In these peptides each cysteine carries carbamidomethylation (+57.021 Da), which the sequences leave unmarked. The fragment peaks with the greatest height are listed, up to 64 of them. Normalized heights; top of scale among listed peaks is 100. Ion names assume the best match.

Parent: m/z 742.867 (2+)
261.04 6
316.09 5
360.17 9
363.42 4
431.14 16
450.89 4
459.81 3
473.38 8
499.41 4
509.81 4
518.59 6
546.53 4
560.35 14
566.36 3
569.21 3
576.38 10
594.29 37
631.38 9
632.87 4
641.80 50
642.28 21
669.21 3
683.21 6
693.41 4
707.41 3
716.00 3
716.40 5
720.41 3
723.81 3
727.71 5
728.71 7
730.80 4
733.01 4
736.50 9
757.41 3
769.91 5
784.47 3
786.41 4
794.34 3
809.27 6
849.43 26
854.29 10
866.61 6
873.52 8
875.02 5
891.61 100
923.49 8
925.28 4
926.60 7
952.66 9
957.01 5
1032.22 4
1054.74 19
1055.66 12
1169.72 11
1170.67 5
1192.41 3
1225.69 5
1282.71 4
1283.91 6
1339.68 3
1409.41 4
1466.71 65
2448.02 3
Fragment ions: y(8) 891.61, y(11) 2+ 641.80, b(5) 594.29, y(9) 1054.74, b(4) 431.14, y(5) 560.35, y(9) isotope 1055.66, y(10) 1169.72, b(5)-H2O or y(10)-H2O 2+ 576.38, b(7) 854.29, y(3) 360.17, y(6) 631.38, y(4) 473.38, y(8)-H2O 873.52, y(2) 261.04, b(3) 316.09, y(10) isotope 1170.67, b(8) 925.28, y(11)-H2O 2+ 632.87, y(11) 1282.71, y(12) 2+ 707.41, y(7) 794.34, a(5) 566.36
Putative peptide: AMLDYPYASLVNK
Assignment confidence: high, 99%
Not ruled out: none in contention
Mods: none
Formula: C68H105N15O20S
From protein: Electron transfer flavoprotein subunit beta (dnm_006990, A0A975BGM3)
Location: 134-146
Taxon: Desulfonema magnum
Cleavage: one end was not made by the enzyme
Order not shown by the fragments: N12-K13

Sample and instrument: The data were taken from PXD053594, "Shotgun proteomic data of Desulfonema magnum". The sample originates from Desulfonema magnum str. Montpellier. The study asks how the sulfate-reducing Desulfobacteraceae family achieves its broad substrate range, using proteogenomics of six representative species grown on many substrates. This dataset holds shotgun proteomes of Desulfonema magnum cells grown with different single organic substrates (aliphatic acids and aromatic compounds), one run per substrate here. Sample conditions: material: cells; medium: 3-phenylpropanoate; extract: whole-cell lysate, in-solution tryptic digest (shotgun). Proteins were proteolysed with trypsin. The experiment used Bruker Daltonics amaZon series as its mass spectrometer. Fragment masses are of low resolution, good to about 0.5 m/z.